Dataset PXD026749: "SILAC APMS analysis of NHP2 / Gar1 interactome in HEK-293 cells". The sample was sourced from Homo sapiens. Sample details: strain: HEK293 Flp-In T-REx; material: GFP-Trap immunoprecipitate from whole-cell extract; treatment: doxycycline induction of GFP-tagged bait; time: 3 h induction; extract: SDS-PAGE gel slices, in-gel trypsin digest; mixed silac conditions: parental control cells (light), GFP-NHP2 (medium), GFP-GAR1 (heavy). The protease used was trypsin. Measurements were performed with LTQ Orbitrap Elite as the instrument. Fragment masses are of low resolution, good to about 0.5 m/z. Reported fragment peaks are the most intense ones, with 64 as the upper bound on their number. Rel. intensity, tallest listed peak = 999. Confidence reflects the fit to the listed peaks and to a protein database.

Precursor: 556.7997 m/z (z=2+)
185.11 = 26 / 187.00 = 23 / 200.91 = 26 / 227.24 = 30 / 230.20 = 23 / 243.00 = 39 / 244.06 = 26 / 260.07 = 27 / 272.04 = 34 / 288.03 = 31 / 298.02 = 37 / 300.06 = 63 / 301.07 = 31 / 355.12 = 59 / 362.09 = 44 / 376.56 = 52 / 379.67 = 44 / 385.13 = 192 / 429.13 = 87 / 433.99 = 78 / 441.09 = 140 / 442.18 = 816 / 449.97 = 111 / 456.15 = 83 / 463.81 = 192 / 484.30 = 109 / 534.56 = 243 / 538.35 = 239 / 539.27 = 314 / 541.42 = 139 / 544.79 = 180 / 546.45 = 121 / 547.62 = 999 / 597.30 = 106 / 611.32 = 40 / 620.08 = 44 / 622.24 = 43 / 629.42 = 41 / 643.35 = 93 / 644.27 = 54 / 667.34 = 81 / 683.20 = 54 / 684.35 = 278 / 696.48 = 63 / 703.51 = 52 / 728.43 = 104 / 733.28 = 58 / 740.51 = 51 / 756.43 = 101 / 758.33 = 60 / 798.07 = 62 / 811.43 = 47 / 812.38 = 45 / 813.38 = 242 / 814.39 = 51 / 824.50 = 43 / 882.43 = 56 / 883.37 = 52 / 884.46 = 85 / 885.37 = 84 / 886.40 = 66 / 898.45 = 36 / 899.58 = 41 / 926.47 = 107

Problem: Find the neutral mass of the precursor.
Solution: 1111.585 Da, calculated as (m/z − 1.00728) × 2.

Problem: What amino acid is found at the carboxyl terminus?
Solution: Lysine, symbol K.

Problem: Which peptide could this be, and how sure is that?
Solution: ADIESLVTEK[+8.0142], probability 99%

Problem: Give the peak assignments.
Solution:
187.00,b2
272.04,a3
300.06,b3
385.13,y3
429.13,b4
463.81,y8^2
484.30,y4
547.62,prec-H2O^2
597.30,y5
611.32,b6-H2O
667.34,y6-NH3
684.35,y6
728.43,b7
811.43,b8-H2O
813.38,y7
814.39,y7 iso1
926.47,y8

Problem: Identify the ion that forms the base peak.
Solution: m/z 547.62, ion prec-H2O^2, the whole peptide after loss of water.

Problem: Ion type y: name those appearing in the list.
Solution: y3, y4, y5, y6, y7 and y8.

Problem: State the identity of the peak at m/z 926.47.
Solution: m/z 926.47, ion y8, the last 8 residues (IESLVTEK), charge 1+.

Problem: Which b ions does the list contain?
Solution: b2, b3, b4 and b7.